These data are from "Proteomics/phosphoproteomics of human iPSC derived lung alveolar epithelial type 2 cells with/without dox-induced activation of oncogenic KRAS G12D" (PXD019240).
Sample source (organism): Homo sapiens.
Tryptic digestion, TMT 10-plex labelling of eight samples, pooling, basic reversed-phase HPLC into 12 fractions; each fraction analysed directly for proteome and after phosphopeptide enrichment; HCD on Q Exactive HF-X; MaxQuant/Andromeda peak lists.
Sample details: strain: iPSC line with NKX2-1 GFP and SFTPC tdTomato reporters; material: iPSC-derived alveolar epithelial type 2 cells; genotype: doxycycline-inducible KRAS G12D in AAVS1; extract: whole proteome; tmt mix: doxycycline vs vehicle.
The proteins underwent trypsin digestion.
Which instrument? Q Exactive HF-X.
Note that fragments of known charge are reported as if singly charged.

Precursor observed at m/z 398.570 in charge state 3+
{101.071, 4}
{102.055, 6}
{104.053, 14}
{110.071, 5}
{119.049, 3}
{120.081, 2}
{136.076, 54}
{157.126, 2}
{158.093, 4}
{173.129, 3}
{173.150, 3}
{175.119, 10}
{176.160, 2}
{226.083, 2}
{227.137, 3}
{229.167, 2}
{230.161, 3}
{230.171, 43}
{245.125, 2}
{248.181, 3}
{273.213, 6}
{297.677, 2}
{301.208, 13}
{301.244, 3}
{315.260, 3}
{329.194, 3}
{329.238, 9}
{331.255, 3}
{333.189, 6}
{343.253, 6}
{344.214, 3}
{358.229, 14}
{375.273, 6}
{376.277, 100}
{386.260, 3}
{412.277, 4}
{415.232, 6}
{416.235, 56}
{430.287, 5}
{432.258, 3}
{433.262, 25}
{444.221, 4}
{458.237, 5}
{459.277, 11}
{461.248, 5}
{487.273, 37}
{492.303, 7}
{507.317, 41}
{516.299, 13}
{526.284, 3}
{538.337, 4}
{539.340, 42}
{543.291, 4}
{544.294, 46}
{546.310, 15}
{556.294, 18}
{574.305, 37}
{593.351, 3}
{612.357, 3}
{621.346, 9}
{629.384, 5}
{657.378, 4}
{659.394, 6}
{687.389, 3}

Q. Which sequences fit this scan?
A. (tmt)-AGESLMK(tmt)
Certainty: 98%
Could also be: none

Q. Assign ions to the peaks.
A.
- immonium E, 102.06
- immonium M, 104.05
- cleaved tag, 230.17
- a1+, 273.21
- b1+, 301.21
- b2+, 358.23
- y1+, 376.28
- a3+, 459.28
- b3+, 487.27
- y2+, 507.32
- a4+, 546.31
- b4-H2O+, 556.29
- b4+, 574.31
- a5+, 659.39
- b5+, 687.39

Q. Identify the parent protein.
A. Mediator of RNA polymerase II transcription subunit 22 (MED22, Q15528), residues 71 to 77.

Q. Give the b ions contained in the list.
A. b1, b2, b3, b4 and b5.

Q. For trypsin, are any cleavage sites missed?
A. No site was missed.

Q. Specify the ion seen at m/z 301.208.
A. m/z 301.208 corresponds to b1+, i.e. the first residue (A), charge 1+.